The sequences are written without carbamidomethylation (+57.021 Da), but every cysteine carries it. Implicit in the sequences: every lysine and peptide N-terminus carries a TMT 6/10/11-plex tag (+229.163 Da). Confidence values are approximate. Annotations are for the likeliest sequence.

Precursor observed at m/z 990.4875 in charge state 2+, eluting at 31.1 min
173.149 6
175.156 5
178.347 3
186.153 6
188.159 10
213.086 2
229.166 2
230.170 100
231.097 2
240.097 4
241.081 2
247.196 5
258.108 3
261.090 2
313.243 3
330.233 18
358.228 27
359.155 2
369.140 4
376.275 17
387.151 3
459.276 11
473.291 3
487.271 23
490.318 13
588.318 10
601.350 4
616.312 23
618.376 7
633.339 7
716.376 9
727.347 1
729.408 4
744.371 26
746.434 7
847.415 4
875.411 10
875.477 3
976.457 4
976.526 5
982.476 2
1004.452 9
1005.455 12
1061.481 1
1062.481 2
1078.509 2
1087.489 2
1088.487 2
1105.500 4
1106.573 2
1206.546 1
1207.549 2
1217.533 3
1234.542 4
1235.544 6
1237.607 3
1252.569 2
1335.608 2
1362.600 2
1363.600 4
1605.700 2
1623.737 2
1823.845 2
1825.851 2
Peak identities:
mz,ion
376.275,y1
490.318,y2
618.376,y3
746.434,y4
875.477,y5
976.526,y6
358.228,b1
487.271,b2
616.312,b3
744.371,b4
875.411,b5
1004.452,b6
1105.500,b7
1234.542,b8
1362.600,b9
473.291,y2-17
601.350,y3-17
729.408,y4-17
727.347,b4-17
1087.489,b7-18
330.233,a1
459.276,a2
588.318,a3
716.376,a4
847.415,a5
976.457,a6
1206.546,a8
213.086,internal-ET-18
231.097,internal-ET
240.097,internal-EQ-18
258.108,internal-EQ
261.090,internal-ME
359.155,internal-TEQ
369.140,internal-EEQ-18
387.151,internal-EEQ
230.170,cleaved tag
1005.455,b6 iso1
1088.487,b7-18 iso1
Interpretation: QEEQMETEQQNK (firm, 99%)
Modified residues: only the fixed ones
Molecular formula: C75[13C]8H136N20[15N]2O31S
Theoretical neutral mass: 1978.9672 Da
Precursor mass error: -3.4 ppm
Backbone bonds with an ion: 11 of 11
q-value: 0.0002
Observed mass: 1978.960 Da

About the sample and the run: Organisms in this study: Homo sapiens and Mus musculus. Protease for the digest: trypsin. Precursors were fragmented using HCD; instrument: LTQ Orbitrap.